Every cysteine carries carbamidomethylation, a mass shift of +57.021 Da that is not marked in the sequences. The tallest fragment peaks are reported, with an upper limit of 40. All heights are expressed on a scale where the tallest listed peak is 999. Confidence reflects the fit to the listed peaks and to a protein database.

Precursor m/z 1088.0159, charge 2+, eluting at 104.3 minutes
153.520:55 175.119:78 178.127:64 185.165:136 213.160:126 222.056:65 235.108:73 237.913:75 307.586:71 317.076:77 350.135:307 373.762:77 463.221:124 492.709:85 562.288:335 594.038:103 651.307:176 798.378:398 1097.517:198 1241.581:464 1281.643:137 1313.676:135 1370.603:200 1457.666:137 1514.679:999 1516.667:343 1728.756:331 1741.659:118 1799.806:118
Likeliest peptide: IVYADVGSEGSAEVFSTSGGSR - confident, 99%
Mods: none | Molecular formula: C92H143N25O36 | Calculated monoisotopic mass: 2174.0128 Da | Precursor mass error: +2.1 ppm | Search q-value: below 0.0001
Ions assigned: y1 175.119 | a2 185.165 | b2 213.160 | int. YA 235.108 | int. YAD 350.135 | y5 463.221 | b5 562.288 | y7 651.307 | y8 798.378 | y11 1097.517 | y13 1241.581 | y14 1370.603 | y15 1457.666 | y16 1514.679 | y18 1728.756 | b18 1799.806

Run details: The sample: organism: Bdellovibrio bacteriovorus; material: cells; extract: whole cell extract; method: Q Exactive, HCD, 120 min gradient. Protein cleavage by trypsin. Which fragmentation method? HCD.